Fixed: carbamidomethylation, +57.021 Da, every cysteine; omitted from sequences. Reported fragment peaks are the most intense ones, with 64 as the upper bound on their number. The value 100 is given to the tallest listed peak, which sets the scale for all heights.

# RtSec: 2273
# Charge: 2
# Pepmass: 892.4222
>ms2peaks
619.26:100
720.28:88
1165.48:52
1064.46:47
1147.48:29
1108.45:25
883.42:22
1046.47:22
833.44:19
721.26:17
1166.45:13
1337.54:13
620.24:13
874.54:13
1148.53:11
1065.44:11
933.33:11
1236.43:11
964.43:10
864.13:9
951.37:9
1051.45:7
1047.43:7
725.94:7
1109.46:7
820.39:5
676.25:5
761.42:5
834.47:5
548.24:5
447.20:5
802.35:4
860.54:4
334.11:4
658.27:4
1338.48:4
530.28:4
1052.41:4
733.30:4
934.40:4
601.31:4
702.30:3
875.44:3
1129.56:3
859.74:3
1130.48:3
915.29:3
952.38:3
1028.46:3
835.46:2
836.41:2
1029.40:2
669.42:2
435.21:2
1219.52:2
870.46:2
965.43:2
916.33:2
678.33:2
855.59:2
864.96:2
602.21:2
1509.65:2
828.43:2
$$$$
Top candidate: DFALTQGSMITPSCQK (near certain, 99%)
Calculated mass: 1782.8281 Da | Precursor mass error: +1.0 ppm | Share of listed intensity explained: 88% | Order not shown by the fragments: D1-F2, P12-S13, Q15-K16
Peak identities: 435.21 = y_3, 619.26 = y_5, 720.28 = y_6, 833.44 = y_7, 964.43 = y_8, 1051.45 = y_9, 1108.45 = y_10, 1236.43 = y_11, 1337.54 = y_12, 669.42 = y_12 2+, 725.94 = y_13 2+, 761.42 = y_14 2+, 334.11 = b_3, 447.20 = b_4, 548.24 = b_5, 676.25 = b_6, 733.30 = b_7, 820.39 = b_8, 951.37 = b_9, 1064.46 = b_10, 1165.48 = b_11, 1509.65 = b_14, 601.31 = y_5-H2O, 702.30 = y_6-H2O, 1219.52 = y_11-NH3, 530.28 = b_5-H2O, 658.27 = b_6-H2O, 802.35 = b_8-H2O, 933.33 = b_9-H2O, 1046.47 = b_10-H2O, 1147.48 = b_11-H2O, 883.42 = p-H2O 2+, 620.24 = y_5 13C, 721.26 = y_6 13C, 834.47 = y_7 13C, 952.38 = b_9 13C, 965.43 = y_8 13C, 1052.41 = y_9 13C, 1065.44 = b_10 13C, 1109.46 = y_10 13C, 1166.45 = b_11 13C, 1338.48 = y_12 13C

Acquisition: How were the spectra acquired? On Orbitrap Fusion ETD, using CID. Fragments were measured at unit resolution, so match them within 0.5 m/z. These are synthetic peptides, not a digest.